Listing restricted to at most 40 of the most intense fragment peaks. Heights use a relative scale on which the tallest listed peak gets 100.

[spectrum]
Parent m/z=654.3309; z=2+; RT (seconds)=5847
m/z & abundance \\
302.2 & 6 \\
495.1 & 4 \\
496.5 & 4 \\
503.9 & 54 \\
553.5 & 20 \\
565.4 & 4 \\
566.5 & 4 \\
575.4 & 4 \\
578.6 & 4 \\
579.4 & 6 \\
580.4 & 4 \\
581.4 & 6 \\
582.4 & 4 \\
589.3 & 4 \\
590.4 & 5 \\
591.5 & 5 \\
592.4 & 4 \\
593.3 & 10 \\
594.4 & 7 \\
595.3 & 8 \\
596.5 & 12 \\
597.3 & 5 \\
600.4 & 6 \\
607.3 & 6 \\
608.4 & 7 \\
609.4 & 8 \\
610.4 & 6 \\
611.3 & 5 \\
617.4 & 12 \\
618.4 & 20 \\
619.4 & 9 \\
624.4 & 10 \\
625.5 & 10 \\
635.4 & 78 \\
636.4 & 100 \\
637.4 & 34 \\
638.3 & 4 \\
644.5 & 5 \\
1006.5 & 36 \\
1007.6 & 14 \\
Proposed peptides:
#1 MAVPTC(+57.02)LLQM(+15.99)K: leaning, 80%
#2 something else: doubtful, 20%
Annotated peaks: 302.2 [b3], 503.9 [y8^2], 553.5 [y9^2], 1006.5 [y8], 1007.6 [y8 isotope]

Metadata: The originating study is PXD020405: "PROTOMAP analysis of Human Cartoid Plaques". This sample is of Homo sapiens origin. Experimental condition: material: carotid atherosclerotic plaque tissue; clinical group: carotid atherosclerosis; method: SDS-PAGE in-gel tryptic digest, label-free LC-MS/MS; fraction: gel band 20. Digest: trypsin. The fragmentation method was CID. Fragments were measured at unit resolution, so match them within 0.5 m/z.